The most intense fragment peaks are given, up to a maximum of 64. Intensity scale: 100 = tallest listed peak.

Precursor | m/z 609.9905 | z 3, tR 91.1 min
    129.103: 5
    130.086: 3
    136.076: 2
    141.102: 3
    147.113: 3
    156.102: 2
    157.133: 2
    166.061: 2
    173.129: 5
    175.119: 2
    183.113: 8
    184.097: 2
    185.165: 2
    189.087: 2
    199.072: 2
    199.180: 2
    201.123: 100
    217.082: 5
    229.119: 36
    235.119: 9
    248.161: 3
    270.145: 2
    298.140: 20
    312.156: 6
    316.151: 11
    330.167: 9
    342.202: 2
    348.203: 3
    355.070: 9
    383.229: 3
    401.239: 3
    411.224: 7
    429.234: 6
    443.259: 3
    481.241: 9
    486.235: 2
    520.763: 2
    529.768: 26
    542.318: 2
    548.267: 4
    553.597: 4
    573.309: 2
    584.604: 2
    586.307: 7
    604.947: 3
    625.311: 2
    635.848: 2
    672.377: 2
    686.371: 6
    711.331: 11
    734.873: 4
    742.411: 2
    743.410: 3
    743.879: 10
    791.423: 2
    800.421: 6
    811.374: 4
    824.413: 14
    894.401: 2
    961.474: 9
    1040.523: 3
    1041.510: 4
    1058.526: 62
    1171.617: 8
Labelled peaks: 147.113 y1, 248.161 y2, 548.267 y4, 711.331 y5, 824.413 y6, 961.474 y7, 481.241 y7++, 1058.526 y8, 529.768 y8++, 1171.617 y9, 586.307 y9++, 635.848 y10++, 686.371 y11++, 743.879 y12++, 800.421 y13++, 229.119 b2, 342.202 b3, 129.103 y1-H2O, 130.086 y1-NH3, 1040.523 y8-H2O, 1041.510 y8-NH3, 520.763 y8-H2O++, 734.873 y12-H2O++, 791.423 y13-H2O++, 201.123 a2, 189.087 internal DT-CO, 199.072 internal DT-H2O, 217.082 internal DT, 235.119 internal PH, 298.140 internal DTV-H2O, 312.156 internal LDT-H2O, 316.151 internal DTV, 330.167 internal LDT, 348.203 internal LPH, 429.234 internal LDTV, 625.311 internal PHLYN, 811.374 internal PHLYNE[Carbamidomethyl], 136.076 imm. Y
Proposed peptides:
- DLLDTVLPHLYNE[Carbamidomethyl]TK	75%

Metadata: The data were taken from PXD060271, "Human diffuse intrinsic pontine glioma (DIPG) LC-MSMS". The sample material stems from Homo sapiens. Sample details: material: cells; extract: anti-Flag immunoprecipitation. enzyme=trypsin. The mass spectrometer used was Q Exactive HF, with HCD as the fragmentation method.